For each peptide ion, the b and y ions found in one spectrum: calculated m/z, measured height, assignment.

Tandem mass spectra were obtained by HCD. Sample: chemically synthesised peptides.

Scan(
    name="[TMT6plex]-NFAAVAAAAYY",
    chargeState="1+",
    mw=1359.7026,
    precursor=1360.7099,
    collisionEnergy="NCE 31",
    peaks={344.213: (13, "b1"), 491.282: (22, "b2"), 562.319: (45, "b3"), 633.356: (100, "b4"), 732.424: (90, "b5"), 803.461: (83, "b6"), 874.498: (74, "b7"), 945.536: (60, "b8"), 1016.573: (37, "b9"), 1179.636: (8, "b10")}
)

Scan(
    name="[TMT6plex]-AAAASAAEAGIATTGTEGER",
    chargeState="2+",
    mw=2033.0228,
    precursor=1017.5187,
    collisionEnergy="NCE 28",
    peaks={175.119: (42, "y1"), 301.207: (72, "b1"), 304.162: (3, "y2"), 361.183: (71, "y3"), 372.244: (77, "b2"), 443.282: (91, "b3"), 490.226: (9, "y4"), 514.319: (100, "b4"), 591.273: (5, "y5"), 601.351: (62, "b5"), 648.295: (22, "y6"), 672.388: (58, "b6"), 743.425: (55, "b7"), 749.342: (18, "y7"), 850.390: (30, "y8"), 872.468: (89, "b8"), 921.427: (59, "y9"), 943.505: (65, "b9"), 1000.526: (32, "b10"), 1034.511: (14, "y10"), 1091.533: (64, "y11"), 1113.610: (47, "b11"), 1162.570: (67, "y12"), 1184.647: (27, "b12"), 1285.695: (12, "b13"), 1291.612: (33, "y13"), 1362.650: (42, "y14"), 1386.743: (5, "b14"), 1433.687: (29, "y15"), 1520.719: (36, "y16"), 1544.812: (3, "b16"), 1591.756: (28, "y17"), 1662.793: (18, "y18"), 1673.854: (9, "b17"), 1733.830: (19, "y19"), 1859.918: (6, "b19")}
)

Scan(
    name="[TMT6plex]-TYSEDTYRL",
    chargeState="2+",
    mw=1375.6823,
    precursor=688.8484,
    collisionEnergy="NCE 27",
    peaks={331.218: (17, "b1"), 494.281: (6, "b2"), 552.314: (100, "y4"), 581.313: (3, "b3"), 623.301: (50, "b8^2"), 667.341: (28, "y5"), 710.356: (14, "b4"), 825.383: (72, "b5"), 926.430: (11, "b6"), 1046.479: (8, "y8"), 1089.494: (6, "b7")}
)